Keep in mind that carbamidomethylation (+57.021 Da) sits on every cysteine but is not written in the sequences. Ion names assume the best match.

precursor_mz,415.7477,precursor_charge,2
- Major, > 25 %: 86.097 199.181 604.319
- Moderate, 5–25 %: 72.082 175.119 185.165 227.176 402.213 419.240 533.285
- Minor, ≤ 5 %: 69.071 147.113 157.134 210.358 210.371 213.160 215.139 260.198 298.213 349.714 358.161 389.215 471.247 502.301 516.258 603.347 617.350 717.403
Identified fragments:
175.119: y1+
419.240: y3+
533.285: y4+
604.319: y5+
717.403: y6+
227.176: b2+
298.213: b3+
402.213: y3-NH3+
516.258: y4-NH3+
199.181: a2+
86.097: imm(L/I)
Putative peptide: ILANPFR - 99%
Modified residues: none; Calculated mass: 829.4810 Da; Explained intensity: 80%; Backbone bonds with an ion: 5 of 6; From protein: Slr2005 protein (slr2005, P73222); Measured neutral mass: 829.481 Da

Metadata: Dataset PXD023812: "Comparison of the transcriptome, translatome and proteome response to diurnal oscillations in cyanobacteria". Taxonomy: Synechocystis sp. PCC 6803 substr. GT-I. Conditions of this sample: strain: PCC 6803 substrain GT-I; material: cells; medium: BG-11; setting: turbidostat photobioreactor, artificial day-night light regime, 7% CO2. Enzymatic digestion was performed using trypsin. Instrument: Q Exactive HF (fragmentation by HCD).